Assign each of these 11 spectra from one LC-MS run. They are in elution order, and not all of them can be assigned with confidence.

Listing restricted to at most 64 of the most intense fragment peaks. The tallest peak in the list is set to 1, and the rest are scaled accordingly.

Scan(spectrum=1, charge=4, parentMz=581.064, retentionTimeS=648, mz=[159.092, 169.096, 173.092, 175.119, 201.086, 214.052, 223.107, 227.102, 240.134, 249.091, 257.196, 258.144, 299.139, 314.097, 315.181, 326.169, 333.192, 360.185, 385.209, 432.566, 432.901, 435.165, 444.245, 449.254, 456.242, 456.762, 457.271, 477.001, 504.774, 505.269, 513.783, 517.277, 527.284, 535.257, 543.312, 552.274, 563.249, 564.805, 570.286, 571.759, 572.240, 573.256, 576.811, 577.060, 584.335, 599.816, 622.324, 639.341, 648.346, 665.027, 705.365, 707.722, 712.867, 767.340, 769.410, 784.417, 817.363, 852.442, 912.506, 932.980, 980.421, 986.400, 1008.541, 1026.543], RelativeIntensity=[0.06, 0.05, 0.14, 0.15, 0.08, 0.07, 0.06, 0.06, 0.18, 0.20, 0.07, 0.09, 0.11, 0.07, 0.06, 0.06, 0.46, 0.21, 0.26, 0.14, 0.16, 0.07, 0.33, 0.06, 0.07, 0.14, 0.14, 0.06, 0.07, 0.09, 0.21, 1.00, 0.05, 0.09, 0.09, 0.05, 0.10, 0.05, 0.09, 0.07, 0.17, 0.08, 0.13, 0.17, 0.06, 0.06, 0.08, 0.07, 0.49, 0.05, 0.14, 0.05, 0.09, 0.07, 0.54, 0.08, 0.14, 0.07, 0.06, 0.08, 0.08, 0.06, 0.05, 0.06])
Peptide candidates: not identified

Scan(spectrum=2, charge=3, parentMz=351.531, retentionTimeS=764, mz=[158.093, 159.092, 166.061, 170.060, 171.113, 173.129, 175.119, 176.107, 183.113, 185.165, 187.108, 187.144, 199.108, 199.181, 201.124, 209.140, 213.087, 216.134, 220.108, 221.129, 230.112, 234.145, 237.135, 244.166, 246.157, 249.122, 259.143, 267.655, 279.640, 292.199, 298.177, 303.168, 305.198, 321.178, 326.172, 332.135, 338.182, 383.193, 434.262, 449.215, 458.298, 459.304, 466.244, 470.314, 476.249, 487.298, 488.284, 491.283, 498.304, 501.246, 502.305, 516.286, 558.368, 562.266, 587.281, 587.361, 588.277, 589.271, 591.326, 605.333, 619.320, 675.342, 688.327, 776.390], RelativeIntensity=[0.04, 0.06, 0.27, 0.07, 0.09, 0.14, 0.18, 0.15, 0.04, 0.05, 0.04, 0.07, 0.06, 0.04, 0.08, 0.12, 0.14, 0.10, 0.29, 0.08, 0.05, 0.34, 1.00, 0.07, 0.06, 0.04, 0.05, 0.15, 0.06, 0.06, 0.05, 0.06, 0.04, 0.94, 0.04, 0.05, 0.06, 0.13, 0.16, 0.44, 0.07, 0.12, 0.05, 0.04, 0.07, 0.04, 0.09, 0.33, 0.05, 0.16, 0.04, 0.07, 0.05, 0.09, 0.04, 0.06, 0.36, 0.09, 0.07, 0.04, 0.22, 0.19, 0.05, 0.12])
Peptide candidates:
1) VHPDIGISSK, probability 99%
Intensity explained: 52%
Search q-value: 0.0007
Specificity: one end was not made by the enzyme
Peak identities: 171.113 (internal IG) | 173.129 (internal IS-CO) | 183.113 (internal IS-H2O) | 201.124 (internal IS) | 209.140 (a2) | 213.087 (internal PD) | 216.134 (y2-H2O) | 234.145 (y2) | 237.135 (b2) | 303.168 (y3-H2O) | 321.178 (y3) | 326.172 (internal PDI) | 383.193 (internal PDIG) | 434.262 (y4) | 449.215 (b4) | 491.283 (y5) | 591.326 (a6) | 619.320 (b6)

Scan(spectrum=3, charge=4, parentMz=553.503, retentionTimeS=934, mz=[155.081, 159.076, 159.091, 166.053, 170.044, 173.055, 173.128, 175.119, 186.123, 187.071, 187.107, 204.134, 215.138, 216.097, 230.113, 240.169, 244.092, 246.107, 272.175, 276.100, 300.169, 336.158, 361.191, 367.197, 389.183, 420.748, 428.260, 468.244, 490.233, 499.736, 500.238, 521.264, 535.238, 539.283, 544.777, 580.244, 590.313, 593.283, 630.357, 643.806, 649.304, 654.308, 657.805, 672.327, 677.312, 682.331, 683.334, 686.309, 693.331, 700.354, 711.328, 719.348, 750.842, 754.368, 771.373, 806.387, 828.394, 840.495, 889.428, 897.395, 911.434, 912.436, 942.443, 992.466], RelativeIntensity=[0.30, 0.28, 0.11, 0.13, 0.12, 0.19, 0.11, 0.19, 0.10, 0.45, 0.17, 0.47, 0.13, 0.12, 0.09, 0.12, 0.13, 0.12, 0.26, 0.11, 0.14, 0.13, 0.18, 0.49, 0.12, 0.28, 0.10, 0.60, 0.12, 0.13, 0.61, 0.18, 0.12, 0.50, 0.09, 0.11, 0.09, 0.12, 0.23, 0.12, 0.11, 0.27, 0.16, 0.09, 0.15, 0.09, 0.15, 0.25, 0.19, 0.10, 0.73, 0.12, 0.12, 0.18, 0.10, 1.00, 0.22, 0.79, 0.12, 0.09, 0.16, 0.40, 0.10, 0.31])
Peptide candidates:
1) GDVNGHKFSVSGEGEGDATYGK, probability 99%
Intensity explained: 36%
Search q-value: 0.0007
Specificity: one end was not made by the enzyme
Peak identities: 173.055 (b2) | 186.123 (y2-H2O) | 187.107 (y2-NH3) | 204.134 (y2) | 244.092 (internal GEG) | 336.158 (internal ATY) | 367.197 (y3) | 468.244 (y4) | 521.264 (b10++) | 539.283 (y5) | 580.244 (b6) | 593.283 (b12++) | 654.308 (y6) | 657.805 (b13++) | 677.312 (b14-H2O++) | 686.309 (b14++) | 711.328 (y7) | 750.842 (b15++) | 897.395 (y9) | 942.443 (b9)

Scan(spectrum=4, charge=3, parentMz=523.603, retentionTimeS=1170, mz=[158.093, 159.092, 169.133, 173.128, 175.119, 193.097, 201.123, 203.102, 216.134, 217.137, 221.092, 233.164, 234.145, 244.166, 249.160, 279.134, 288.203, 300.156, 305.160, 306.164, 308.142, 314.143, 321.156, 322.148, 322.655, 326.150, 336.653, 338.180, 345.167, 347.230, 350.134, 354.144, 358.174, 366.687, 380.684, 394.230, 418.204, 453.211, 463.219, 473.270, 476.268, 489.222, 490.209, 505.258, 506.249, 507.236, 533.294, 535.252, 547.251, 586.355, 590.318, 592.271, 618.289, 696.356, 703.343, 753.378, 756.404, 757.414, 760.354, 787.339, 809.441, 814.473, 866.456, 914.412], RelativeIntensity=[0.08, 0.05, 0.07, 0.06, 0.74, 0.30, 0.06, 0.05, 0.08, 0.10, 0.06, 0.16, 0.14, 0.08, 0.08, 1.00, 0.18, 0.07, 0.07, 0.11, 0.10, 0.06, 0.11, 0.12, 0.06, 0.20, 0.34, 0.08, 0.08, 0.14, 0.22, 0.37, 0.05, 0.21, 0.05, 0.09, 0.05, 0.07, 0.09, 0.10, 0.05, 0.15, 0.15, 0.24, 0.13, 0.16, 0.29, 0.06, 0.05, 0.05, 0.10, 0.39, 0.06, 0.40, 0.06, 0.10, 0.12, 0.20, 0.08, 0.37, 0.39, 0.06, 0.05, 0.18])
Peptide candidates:
1) (+57.02)-YEKNPALYGELSK, probability 85%
Intensity explained: 32%
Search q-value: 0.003
Peak identities: 193.097 (a1) | 216.134 (y2-H2O) | 221.092 (b1) | 234.145 (y2) | 300.156 (internal GEL) | 336.653 (b5-NH3++) | 345.167 (b5++) | 347.230 (y3) | 350.134 (b2) | 380.684 (b6++) | 463.219 (internal LYGE) | 476.268 (y4) | 533.294 (y5) | 592.271 (b4) | 696.356 (y6) | 703.343 (b12-NH3++) | 760.354 (b6) | 809.441 (y7)

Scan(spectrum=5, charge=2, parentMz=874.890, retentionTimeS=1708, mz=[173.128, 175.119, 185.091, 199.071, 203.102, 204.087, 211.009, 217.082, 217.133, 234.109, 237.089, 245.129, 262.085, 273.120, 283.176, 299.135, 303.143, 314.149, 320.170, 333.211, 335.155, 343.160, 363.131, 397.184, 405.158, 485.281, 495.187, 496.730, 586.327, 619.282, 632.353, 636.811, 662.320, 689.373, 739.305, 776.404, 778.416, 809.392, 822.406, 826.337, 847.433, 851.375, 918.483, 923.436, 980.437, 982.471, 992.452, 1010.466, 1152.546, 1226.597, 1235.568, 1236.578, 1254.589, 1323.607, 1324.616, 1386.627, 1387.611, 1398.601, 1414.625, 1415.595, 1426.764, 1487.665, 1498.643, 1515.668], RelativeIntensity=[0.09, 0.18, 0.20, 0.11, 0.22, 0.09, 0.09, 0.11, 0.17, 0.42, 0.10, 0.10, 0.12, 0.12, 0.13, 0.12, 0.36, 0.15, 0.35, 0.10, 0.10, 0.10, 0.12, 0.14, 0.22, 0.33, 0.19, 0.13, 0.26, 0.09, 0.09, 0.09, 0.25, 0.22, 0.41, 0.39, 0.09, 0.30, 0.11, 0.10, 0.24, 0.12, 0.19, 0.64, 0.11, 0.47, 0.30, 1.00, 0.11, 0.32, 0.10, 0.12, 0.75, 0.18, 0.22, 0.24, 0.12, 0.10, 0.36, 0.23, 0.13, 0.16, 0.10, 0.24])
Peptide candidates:
1) YRPSSAFNSPFC(+57.02)TTN, probability 99%
Intensity explained: 65%
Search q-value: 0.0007
Specificity: one end was not made by the enzyme
Peak identities: 185.091 (internal PS) | 203.102 (internal TT) | 217.082 (y2-NH3) | 217.133 (internal PF-CO) | 234.109 (y2) | 245.129 (internal PF) | 262.085 (internal C(+57.02)T) | 299.135 (internal NSP) | 303.143 (b2-NH3) | 320.170 (b2) | 335.155 (y3) | 343.160 (internal PSSA) | 363.131 (internal C(+57.02)TT) | 405.158 (internal PFC(+57.02)) | 495.187 (y4) | 496.730 (b9-H2O++) | 619.282 (b11-NH3++) | 662.320 (b6) | 739.305 (y6) | 809.392 (b7) | 826.337 (y7) | 923.436 (b8) | 982.471 (a9) | 992.452 (b9-H2O) | 1010.466 (b9) | 1226.597 (a11) | 1236.578 (b11-H2O) | 1254.589 (b11) | 1386.627 (a12) | 1414.625 (b12) | 1487.665 (a13) | 1498.643 (b13-NH3) | 1515.668 (b13)

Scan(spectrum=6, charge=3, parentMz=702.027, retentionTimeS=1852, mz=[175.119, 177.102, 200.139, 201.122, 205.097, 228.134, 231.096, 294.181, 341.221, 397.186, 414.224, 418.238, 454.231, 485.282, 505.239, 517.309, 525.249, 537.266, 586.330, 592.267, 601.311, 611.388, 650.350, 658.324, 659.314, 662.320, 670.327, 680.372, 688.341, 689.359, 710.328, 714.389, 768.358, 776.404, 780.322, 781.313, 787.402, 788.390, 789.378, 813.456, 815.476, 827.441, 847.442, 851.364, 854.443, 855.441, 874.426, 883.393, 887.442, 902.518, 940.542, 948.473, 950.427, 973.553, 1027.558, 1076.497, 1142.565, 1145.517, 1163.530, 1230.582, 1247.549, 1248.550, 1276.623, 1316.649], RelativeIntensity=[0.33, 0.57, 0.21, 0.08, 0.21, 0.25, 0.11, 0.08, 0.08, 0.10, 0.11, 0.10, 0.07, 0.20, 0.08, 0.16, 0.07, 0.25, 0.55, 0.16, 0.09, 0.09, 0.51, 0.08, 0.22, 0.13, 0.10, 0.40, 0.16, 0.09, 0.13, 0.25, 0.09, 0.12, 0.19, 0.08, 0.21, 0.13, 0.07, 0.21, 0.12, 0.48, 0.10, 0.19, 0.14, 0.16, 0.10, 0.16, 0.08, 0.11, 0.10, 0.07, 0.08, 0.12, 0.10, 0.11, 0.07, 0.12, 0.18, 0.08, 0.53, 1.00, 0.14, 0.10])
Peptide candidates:
1) ERPAFSVSSDSLFYVKDR isolated at M+1, probability 99%
Intensity explained: 25%
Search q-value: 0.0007
Peak identities: 175.119 (y1) | 414.224 (y6++) | 418.238 (y3) | 517.309 (y4) | 601.311 (b5) | 670.327 (b6-H2O) | 680.372 (y5) | 688.341 (b6) | 787.402 (b7) | 827.441 (y6) | 1027.558 (y8) | 1076.497 (b10) | 1145.517 (b11-H2O) | 1163.530 (b11) | 1276.623 (b12) | 1316.649 (y11)

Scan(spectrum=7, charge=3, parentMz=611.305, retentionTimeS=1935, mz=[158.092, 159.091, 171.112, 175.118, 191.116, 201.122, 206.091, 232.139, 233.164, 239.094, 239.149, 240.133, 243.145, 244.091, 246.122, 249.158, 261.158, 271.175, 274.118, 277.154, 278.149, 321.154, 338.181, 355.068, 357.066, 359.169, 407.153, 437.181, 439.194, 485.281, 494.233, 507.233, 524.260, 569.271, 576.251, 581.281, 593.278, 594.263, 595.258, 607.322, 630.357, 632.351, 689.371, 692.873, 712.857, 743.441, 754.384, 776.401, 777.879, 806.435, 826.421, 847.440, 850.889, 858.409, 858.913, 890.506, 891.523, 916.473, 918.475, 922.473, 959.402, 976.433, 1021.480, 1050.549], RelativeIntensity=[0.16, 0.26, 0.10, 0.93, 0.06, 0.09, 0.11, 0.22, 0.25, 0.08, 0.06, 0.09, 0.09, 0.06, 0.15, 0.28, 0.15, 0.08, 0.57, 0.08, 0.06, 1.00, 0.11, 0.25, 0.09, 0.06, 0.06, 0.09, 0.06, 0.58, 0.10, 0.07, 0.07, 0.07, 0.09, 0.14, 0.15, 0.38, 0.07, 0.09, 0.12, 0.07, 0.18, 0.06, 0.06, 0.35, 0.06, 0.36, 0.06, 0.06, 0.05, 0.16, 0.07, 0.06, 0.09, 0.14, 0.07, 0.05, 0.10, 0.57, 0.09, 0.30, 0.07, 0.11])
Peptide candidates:
1) IYEN(+0.98)MQKPAFIFDGR isolated at M+2, probability 55%
2) IYENMQ(+0.98)KPAFIFDGR isolated at M+2, probability 15%
3) IYENMQKPAFIFDGR isolated at M+3, probability 10%
Either deamidation, or the instrument picked a heavier isotope.
Peak identities under the best match: 158.092 (y1-NH3) | 175.118 (y1) | 232.139 (y2) | 249.158 (a2) | 277.154 (b2) | 494.233 (y4) | 607.322 (y5) | 712.857 (y12++) | 754.384 (y6) | 922.473 (y8)

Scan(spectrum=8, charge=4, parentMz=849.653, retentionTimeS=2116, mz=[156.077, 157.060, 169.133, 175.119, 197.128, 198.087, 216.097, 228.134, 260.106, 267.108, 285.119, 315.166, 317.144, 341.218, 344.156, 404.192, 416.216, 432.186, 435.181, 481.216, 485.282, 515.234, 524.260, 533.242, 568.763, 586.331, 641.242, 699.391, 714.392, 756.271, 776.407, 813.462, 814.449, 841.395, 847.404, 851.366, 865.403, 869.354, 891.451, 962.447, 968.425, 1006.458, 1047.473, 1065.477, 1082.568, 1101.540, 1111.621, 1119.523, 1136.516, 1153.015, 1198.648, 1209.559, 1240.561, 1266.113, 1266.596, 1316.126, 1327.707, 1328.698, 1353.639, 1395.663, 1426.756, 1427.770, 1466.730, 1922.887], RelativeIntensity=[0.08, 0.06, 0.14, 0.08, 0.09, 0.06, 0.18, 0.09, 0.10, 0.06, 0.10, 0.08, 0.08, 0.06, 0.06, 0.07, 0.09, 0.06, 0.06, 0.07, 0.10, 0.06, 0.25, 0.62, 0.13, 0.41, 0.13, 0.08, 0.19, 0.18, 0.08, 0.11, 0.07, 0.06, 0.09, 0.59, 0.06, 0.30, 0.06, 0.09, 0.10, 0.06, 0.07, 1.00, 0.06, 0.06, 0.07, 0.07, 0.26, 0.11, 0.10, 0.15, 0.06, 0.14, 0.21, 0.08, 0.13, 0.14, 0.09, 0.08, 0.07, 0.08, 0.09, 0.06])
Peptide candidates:
1) GASSFTSQVIIMNHPGQIGNGYAPVLDC(+57.02)HTSH, probability 90%
Intensity explained: 52%
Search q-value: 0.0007
Protein match: Elongation factor 1-alpha (LOC107791623, A0A1S3ZY31)
Residues: 324-355
Specificity: one end was not made by the enzyme
Peak identities: 156.077 (y1) | 169.133 (internal PV-CO) | 197.128 (internal PV) | 198.087 (b3-H2O) | 216.097 (b3) | 228.134 (internal QV) | 285.119 (b4-H2O) | 315.166 (internal SQV) | 317.144 (internal TSQ) | 341.218 (internal QVI) | 344.156 (y3) | 416.216 (internal TSQV) | 432.186 (b5-H2O) | 435.181 (y7++) | 481.216 (y4) | 533.242 (y9++) | 568.763 (y10++) | 641.242 (y5) | 756.271 (y6) | 865.403 (b9) | 869.354 (y7) | 968.425 (y8) | 1047.473 (y9-H2O) | 1065.477 (y9) | 1136.516 (y10) | 1153.015 (y21++) | 1209.559 (y22++) | 1922.887 (y18)

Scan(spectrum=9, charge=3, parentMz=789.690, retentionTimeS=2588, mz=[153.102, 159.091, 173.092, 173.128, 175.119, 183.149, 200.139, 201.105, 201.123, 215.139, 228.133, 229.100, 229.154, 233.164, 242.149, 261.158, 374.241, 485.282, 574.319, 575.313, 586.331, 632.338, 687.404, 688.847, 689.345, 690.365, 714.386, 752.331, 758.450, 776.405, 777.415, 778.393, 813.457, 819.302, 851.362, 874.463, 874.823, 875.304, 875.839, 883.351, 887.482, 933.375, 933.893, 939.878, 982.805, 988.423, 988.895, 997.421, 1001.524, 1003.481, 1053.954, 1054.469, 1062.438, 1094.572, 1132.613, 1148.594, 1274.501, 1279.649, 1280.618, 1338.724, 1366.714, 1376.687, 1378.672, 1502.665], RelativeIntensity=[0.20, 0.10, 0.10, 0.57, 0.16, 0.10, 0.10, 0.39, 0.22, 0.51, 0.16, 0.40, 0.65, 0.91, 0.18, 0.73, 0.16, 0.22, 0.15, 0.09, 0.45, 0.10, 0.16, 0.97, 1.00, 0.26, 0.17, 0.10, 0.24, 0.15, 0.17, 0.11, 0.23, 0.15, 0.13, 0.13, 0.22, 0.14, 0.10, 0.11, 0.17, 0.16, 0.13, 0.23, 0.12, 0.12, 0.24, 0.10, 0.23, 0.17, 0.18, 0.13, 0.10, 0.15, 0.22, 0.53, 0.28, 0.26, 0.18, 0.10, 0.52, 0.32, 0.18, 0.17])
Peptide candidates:
1) LFIQTM(+15.99)DPDHEDRFDFDPL, probability 65%
Peak identities: 229.154 (y2) | 233.164 (a2) | 261.158 (b2) | 374.241 (b3) | 485.282 (b4-NH3) | 586.331 (b5-NH3) | 933.375 (y15++) | 988.423 (y16-H2O++) | 988.895 (y16-NH3++) | 997.421 (y16++) | 1053.954 (y17++) | 1502.665 (y12)

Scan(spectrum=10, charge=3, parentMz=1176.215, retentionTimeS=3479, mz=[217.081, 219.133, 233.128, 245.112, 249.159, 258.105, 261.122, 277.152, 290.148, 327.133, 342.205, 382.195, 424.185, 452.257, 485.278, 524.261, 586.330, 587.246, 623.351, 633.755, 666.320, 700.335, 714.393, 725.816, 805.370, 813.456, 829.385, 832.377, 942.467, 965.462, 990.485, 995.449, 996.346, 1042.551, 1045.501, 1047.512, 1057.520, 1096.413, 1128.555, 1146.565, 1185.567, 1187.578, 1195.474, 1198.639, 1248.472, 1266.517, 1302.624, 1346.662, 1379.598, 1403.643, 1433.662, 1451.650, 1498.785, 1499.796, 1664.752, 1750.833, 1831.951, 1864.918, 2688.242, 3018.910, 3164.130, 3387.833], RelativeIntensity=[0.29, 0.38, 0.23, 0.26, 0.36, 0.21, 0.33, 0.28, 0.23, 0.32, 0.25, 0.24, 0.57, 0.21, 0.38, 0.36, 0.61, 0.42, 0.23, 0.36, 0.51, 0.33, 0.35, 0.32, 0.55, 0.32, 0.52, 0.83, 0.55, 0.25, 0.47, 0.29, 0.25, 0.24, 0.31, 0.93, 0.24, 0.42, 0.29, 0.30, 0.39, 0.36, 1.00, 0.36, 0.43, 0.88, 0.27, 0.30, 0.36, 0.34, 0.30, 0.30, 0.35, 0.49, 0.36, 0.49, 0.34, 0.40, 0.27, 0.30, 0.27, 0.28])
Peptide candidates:
1) TDSEGGFESDAVAIANVLETSSAEVGGKPYYYLS, probability 90%
Intensity explained: 37%
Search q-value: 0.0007
Specificity: one end was not made by the enzyme
Peak identities: 217.081 (b2) | 219.133 (y2) | 342.205 (internal VLE) | 382.195 (y3) | 424.185 (internal PYY) | 524.261 (y9++) | 587.246 (internal PYYY) | 700.335 (internal PYYYL) | 805.370 (y6) | 990.485 (y8) | 1047.512 (y9) | 1096.413 (b11) | 1128.555 (y10-H2O) | 1146.565 (y10) | 1195.474 (b12) | 1266.517 (b13) | 1346.662 (y12) | 1379.598 (b14) | 1750.833 (y16)

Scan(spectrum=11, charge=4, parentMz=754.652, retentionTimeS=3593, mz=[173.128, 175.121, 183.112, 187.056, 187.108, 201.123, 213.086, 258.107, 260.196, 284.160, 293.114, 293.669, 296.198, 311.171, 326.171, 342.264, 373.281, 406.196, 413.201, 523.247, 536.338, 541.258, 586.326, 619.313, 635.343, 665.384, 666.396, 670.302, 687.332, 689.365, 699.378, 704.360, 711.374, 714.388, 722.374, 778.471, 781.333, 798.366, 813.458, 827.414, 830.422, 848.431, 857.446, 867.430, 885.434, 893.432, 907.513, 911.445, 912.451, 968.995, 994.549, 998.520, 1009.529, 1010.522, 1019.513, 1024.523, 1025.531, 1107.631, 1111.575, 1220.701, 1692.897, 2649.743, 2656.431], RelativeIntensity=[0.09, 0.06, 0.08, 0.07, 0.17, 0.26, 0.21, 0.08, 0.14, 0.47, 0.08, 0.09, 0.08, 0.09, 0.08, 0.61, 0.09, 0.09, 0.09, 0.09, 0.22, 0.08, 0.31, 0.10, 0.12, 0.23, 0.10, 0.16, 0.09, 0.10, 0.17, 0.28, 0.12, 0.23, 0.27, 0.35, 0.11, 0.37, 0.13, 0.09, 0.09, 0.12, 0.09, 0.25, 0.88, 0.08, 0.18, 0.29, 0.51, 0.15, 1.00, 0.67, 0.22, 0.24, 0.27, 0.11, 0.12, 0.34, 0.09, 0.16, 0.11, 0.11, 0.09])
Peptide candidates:
1) KYETLSYLPDLSQEQLLSEVE(+14.02)YLLK, probability 35%
2) KYETLSYLPDLSQEQLLSE(+14.02)VEYLLK, probability 25%
The doubt is over which residue is modified.
Peak identities under the best match: 173.128 (internal LS-CO) | 183.112 (internal LS-H2O) | 201.123 (internal LS) | 213.086 (internal PD) | 258.107 (internal QE) | 260.196 (y2) | 293.114 (internal YE) | 326.171 (internal LPD) | 373.281 (y3) | 406.196 (internal VE(+14.02)Y) | 413.201 (internal PDLS) | 536.338 (y4) | 541.258 (internal PDLSQ) | 635.343 (b5) | 670.302 (internal PDLSQE) | 704.360 (b6-H2O) | 722.374 (b6) | 778.471 (y6) | 857.446 (a7) | 867.430 (b7-H2O) | 885.434 (b7) | 907.513 (y7) | 994.549 (y8) | 998.520 (b8) | 1009.529 (y17++) | 1107.631 (y9) | 1220.701 (y10) | 1692.897 (y14)

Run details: Sample origin: Nicotiana benthamiana. The study asks how TOR kinase regulates the chloroplast ppGpp synthase RSH3. Proteomic runs in Nicotiana benthamiana leaves test proximity labelling of proteins by TurboID-LST8 against a TurboID-YFP control (with or without co-expressed RSH3-GFP, 30 min or 2 h biotin). They also map phosphosites on immunoprecipitated RSH3 N-terminal region-GFP after TOR inhibition with AZD-8055 or a mock control. Sample conditions: material: leaf; treatment: AZD-8055 (TOR inhibitor); dose: 10 µM. Digestion enzyme: trypsin. Mass spectrometer Q Exactive, fragmentation HCD.